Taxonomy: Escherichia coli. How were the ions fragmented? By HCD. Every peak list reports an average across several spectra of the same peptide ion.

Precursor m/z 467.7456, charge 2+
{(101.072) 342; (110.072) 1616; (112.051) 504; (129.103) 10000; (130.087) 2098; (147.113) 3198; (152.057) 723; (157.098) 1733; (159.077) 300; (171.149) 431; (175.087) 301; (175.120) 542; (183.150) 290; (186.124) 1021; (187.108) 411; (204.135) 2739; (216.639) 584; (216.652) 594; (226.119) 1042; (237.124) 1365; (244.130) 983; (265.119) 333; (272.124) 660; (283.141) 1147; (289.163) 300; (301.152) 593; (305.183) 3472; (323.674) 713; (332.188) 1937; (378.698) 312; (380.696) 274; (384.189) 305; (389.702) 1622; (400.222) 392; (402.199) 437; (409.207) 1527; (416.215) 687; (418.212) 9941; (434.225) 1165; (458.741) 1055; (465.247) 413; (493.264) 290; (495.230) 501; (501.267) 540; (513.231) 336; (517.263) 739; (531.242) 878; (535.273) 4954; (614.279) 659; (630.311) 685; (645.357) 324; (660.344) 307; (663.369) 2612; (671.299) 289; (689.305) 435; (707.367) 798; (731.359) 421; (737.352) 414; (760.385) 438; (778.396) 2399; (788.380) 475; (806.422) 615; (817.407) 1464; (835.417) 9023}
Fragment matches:
ion	m/z
a2	129.10
y8++	418.21
y8	835.42
y5	535.27
y3	305.18
y1	147.11
y2	204.14
y6	663.37
y7	778.40
y1-NH3	130.09
y6++	332.19
b2	157.10
y7++	389.70
y8-H2O++	409.21
y8-H2O	817.41
y4	434.23
parent-H2O++	458.74
y2-H2O	186.12
a3	244.13
y5-H2O	517.26
y6-NH3++	323.67
y4-H2O	416.22
b6	630.31
b3	272.12
int. GDK	301.15
b5	501.27
b8	788.38
y7-H2O	760.39
int. GDKT	402.20
b7	731.36
y2-NH3	187.11
b4	400.22
y6-H2O	645.36
int. TG	159.08
y7-H2O++	380.70
Peptide candidates:
  VGDKTETGK (confidence 99%)
Intensity explained: 81% | Backbone bonds with an ion: 8 of 8 | Residues whose order the peaks leave open: none